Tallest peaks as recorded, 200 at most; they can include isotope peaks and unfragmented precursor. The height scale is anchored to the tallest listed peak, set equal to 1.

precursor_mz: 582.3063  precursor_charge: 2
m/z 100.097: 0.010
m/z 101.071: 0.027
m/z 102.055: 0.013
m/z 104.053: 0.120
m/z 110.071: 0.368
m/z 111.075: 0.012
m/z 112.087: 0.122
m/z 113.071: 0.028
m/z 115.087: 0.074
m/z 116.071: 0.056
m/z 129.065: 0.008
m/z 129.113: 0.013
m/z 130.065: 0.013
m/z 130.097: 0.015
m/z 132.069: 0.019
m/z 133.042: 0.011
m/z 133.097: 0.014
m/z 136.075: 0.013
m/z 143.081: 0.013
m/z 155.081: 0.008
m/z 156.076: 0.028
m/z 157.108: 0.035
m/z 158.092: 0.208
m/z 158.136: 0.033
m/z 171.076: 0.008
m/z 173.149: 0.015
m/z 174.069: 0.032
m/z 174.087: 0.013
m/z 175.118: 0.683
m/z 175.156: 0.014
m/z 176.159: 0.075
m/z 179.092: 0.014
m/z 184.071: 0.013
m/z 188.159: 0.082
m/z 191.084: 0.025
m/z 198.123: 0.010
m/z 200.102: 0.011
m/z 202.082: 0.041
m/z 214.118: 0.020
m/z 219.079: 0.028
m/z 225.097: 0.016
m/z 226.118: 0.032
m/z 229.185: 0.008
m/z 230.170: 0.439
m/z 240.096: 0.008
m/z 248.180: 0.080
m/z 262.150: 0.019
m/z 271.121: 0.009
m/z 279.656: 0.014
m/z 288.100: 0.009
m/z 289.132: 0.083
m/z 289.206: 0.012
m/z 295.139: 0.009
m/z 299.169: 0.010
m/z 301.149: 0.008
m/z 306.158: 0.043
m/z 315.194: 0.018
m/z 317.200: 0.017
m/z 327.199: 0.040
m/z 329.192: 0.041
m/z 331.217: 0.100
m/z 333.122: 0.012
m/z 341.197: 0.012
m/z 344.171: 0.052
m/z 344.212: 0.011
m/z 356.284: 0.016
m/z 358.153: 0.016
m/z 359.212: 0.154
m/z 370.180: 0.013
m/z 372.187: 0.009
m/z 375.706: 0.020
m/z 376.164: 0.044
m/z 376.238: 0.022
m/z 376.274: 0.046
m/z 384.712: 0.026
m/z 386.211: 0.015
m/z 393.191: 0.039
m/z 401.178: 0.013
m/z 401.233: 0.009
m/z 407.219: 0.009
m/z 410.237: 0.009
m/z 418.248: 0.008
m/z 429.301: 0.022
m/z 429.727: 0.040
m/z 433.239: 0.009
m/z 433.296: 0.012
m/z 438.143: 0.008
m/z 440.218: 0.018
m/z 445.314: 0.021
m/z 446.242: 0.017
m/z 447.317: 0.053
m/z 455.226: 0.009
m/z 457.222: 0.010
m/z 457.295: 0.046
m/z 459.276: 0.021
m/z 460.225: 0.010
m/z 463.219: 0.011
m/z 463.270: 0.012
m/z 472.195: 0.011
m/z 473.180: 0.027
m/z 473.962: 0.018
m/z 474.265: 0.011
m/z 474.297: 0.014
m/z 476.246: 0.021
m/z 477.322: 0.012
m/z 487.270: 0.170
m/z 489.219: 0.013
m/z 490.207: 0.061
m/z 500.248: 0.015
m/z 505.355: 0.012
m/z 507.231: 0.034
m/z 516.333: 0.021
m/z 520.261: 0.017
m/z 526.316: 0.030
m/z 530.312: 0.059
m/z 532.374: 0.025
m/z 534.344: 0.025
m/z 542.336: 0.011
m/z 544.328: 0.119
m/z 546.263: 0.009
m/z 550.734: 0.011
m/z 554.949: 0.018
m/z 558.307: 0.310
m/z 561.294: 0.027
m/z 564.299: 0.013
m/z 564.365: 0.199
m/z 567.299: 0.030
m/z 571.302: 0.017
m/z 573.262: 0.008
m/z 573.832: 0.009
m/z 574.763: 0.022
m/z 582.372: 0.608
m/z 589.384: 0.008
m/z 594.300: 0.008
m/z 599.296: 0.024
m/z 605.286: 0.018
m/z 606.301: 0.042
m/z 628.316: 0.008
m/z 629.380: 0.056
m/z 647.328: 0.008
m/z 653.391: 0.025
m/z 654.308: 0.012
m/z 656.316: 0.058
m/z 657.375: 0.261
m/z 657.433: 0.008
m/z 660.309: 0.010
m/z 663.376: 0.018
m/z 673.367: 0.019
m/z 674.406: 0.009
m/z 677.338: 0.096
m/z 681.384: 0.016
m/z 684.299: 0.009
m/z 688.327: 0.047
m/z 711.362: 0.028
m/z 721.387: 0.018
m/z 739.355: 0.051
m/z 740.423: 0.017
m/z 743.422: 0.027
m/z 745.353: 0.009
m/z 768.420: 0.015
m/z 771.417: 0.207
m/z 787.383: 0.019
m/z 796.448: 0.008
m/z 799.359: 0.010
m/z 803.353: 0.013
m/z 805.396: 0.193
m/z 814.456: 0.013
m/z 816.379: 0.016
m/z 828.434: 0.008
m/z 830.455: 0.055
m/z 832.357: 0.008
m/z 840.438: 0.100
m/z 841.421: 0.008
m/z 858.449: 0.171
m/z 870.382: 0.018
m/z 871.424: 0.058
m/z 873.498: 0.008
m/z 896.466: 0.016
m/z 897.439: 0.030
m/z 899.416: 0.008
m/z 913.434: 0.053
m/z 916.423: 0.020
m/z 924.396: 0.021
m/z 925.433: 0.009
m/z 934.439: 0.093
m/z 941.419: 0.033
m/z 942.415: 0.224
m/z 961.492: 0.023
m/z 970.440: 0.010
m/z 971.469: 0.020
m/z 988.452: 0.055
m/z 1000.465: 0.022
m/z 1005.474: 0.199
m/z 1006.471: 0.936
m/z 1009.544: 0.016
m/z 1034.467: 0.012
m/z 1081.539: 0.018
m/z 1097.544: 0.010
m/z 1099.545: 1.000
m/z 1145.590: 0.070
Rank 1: (tmt)-EQAVNSMR (99%)
Calculated mass: 1162.5967 Da; Precursor mass error: +1.1 ppm; From protein: Myosin motor domain-containing protein (NEMVEDRAFT_v1g60683, A7RUF8); Residues: 468-475; Order not shown by the fragments: none
Assigned peaks:
| m/z | ion |
|---|---|
| 175.12 | y1 |
| 306.16 | y2 |
| 393.19 | y3 |
| 507.23 | y4 |
| 606.30 | y5 |
| 677.34 | y6 |
| 805.40 | y7 |
| 359.21 | b1 |
| 487.27 | b2 |
| 558.31 | b3 |
| 657.38 | b4 |
| 771.42 | b5 |
| 858.45 | b6 |
| 157.11 | y1-H2O |
| 158.09 | y1-NH3 |
| 289.13 | y2-NH3 |
| 376.16 | y3-NH3 |
| 489.22 | y4-H2O |
| 490.21 | y4-NH3 |
| 295.14 | y5-NH3 2+ |
| 660.31 | y6-NH3 |
| 787.38 | y7-H2O |
| 840.44 | b6-H2O |
| 841.42 | b6-NH3 |
| 331.22 | a1 |
| 459.28 | a2 |
| 530.31 | a3 |
| 629.38 | a4 |
| 743.42 | a5 |
| 830.46 | a6 |
| 299.17 | internal-QAV |
| 301.15 | internal-VNS |
| 333.12 | internal-NSM |
| 372.19 | internal-AVNS |
| 101.07 | imm Q |
| 102.06 | imm E |
| 104.05 | imm M |
| 112.09 | imm R-NH3 |
| 129.11 | imm R |
| 230.17 | tag ion |

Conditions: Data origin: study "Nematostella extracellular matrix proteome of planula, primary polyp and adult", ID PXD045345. In terms of species, the sample is from Nematostella vectensis. The sample: material: decellularized mesoglea (extracellular matrix). Digestion: trypsin. Tandem mass spectra were obtained on Q Exactive.